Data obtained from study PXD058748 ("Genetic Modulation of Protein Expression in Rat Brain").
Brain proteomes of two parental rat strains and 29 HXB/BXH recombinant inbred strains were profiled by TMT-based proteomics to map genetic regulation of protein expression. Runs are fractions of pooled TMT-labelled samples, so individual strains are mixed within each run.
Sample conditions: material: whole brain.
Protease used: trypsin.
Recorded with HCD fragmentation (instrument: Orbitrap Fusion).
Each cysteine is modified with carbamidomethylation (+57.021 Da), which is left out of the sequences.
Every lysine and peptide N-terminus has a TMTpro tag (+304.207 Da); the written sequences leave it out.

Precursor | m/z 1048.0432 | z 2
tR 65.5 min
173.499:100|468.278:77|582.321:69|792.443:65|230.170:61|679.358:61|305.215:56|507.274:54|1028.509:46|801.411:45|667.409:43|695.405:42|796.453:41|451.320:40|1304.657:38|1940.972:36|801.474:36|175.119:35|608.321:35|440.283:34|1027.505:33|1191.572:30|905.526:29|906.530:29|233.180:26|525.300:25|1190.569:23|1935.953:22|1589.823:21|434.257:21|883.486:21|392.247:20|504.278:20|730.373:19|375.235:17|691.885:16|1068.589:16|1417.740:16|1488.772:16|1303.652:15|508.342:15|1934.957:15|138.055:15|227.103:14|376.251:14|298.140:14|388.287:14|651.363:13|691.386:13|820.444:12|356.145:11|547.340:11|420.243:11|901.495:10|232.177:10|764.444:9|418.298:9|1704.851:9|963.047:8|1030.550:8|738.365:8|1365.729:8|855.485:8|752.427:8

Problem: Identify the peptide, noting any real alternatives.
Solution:
1. SDTAIIYPEAPEELSR | 99%

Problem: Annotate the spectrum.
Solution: 175.119 (y1) | 298.140 (int PEA) | 305.215 (cleaved tag) | 356.145 (int PEE) | 375.235 (y3) | 392.247 (b1) | 504.278 (y4) | 507.274 (b2) | 608.321 (b3) | 651.363 (a4) | 679.358 (b4) | 730.373 (y6) | 764.444 (a5) | 792.443 (b5) | 801.411 (y7) | 905.526 (b6) | 906.530 (b6 iso1) | 1027.505 (y9) | 1068.589 (b7) | 1190.569 (y10) | 1191.572 (y10 iso1) | 1303.652 (y11) | 1365.729 (b10)

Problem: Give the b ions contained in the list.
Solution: b1, b2, b3, b4, b5, b6, b7 and b10.

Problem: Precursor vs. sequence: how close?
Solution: The calculated m/z equals 1048.0476; accordingly, the error equals -4.2 ppm.

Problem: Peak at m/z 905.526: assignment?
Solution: mz=905.526; ion=b6; description=the first 6 residues (SDTAII), charge 1+

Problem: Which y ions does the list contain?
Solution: y1, y3, y4, y6, y7, y9, y10 and y11.